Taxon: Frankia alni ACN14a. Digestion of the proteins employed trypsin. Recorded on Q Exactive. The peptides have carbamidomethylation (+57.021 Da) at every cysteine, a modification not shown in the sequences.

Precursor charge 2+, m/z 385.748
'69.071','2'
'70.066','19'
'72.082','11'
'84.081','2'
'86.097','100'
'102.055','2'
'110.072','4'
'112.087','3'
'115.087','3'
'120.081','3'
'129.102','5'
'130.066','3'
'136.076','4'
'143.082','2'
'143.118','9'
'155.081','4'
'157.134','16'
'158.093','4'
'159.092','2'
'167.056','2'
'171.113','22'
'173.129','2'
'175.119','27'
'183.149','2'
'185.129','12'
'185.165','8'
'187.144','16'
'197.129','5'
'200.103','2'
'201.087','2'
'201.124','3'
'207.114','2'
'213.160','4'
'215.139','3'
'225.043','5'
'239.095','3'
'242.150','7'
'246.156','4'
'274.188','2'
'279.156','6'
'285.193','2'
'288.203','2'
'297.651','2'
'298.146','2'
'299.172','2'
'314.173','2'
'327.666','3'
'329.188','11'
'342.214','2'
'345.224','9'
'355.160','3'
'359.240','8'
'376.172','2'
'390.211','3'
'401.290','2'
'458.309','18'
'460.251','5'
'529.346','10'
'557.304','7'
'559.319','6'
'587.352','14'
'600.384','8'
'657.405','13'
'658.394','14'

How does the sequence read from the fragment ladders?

The precursor ion at m/z 385.748 carries charge 2+, so its neutral mass is 769.481 Da.

With water plus a proton (19.018) as the starting point, the y ladder from the C-terminus reads:
y1 175.119: +156.101 = R
y2 246.156: +71.037 = A
y3 359.240: +113.084 = L/I
y4 458.309: +99.069 = V
y5 529.346: +71.037 = A
y6 600.384: +71.038 = A
y7 657.405: +57.021 = G
Last y -> MH+ (whole peptide): 113.08 = L/I

b-ion series, N-terminus onward, starting at 1.007 (a proton):
b2 171.113: +170.106 = a gap, perhaps A + V, or G + L/I
b3 242.150: +71.037 = A

Match = LGAAVLAR, mass (calc.) = 769.481 Da. These steps cannot tell L from I.

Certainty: firm
Ions assigned: y(1) (175.119), y(2) (246.156), y(3) (359.240), y(4) (458.309), y(5) (529.346), y(6) (600.384), y(7) (657.405), b(2) (171.113), b(3) (242.150), y(1)-NH3 (158.093), y(3)-NH3 (342.214), a(2) (143.118), int(AA-CO) (115.087), int(AA) (143.082), int(LA-CO) (157.134), int(LA) (185.129), int(VL-CO) (185.165), int(GAA) (200.103), int(VL) (213.160), int(GAAV) (299.172), immonium V (72.082), immonium L/I (86.097), immonium R-NH3 (112.087)